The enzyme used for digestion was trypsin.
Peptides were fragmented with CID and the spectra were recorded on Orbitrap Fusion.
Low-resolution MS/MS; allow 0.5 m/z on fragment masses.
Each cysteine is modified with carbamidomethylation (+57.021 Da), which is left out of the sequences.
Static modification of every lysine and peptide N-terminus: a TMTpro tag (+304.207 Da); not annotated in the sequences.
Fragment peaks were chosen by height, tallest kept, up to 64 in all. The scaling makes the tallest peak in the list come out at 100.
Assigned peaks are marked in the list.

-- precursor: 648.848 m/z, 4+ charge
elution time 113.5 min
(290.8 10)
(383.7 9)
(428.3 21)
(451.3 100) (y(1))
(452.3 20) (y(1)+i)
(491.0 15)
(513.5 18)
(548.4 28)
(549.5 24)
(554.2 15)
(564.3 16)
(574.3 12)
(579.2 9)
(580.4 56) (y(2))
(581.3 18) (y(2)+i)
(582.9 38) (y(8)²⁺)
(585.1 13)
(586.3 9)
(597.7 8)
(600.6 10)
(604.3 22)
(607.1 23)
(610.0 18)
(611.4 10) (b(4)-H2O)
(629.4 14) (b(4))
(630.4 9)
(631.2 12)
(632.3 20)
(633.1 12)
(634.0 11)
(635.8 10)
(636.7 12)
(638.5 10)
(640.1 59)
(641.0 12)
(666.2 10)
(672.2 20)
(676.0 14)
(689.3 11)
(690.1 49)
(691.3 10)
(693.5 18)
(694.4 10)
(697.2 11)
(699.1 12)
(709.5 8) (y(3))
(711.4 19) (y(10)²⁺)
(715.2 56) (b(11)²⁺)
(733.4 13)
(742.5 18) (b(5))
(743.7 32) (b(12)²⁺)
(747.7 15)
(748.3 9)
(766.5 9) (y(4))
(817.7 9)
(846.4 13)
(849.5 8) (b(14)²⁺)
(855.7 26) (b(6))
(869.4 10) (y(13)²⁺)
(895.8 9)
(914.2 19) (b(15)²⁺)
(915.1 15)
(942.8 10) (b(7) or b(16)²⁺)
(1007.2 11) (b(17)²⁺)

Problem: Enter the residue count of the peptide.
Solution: It contains 19 residues.

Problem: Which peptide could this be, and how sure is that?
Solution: {"GPGLIISTQEQGPDEGEEK": 0.99}